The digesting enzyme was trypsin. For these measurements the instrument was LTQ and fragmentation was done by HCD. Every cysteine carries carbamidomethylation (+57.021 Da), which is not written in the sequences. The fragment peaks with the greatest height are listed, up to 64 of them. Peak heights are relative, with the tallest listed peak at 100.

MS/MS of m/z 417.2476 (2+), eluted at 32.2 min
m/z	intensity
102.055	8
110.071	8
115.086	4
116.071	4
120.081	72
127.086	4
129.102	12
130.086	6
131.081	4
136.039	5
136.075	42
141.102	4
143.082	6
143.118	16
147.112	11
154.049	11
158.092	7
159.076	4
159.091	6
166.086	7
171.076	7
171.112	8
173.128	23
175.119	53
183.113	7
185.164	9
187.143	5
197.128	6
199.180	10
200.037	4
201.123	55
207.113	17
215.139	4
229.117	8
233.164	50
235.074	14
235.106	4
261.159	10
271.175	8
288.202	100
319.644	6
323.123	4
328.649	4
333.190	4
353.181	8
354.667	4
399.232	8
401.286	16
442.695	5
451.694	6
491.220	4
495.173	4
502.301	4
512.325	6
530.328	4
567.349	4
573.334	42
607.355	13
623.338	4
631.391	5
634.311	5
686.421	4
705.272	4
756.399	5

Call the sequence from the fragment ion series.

A neutral mass of 832.481 Da follows from the precursor at m/z 417.2476 with charge 2+.

We read the y series from the C-terminus, starting from water plus a proton (19.018):
y1 175.119: +156.101 = R
y2 288.202: +113.083 = L/I
y4 502.301: +214.099 = possibly D + V (order not shown)
y5 573.334: +71.033 = A
y6 686.421: +113.087 = L/I
From the end of the y ladder to the whole peptide (MH+): 147.07 = F

From these steps alone: FLA(214.099 Da)LR. L is written for L/I.

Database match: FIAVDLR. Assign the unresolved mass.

214.099 Da is VD, whose residues add up to 214.095.
Its calculated mass is 832.481 Da, and the precursor gives 832.481.

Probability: 95%
Annotation:
y1: 175.119
y2: 288.202
y4: 502.301
y5: 573.334
y6: 686.421
b2: 261.159
y1-NH3: 158.092
y2-NH3: 271.175
a2: 233.164
int(AV-CO): 143.118
int(AV): 171.112
int(DL-CO): 201.123
int(DL): 229.117
Imm-F: 120.081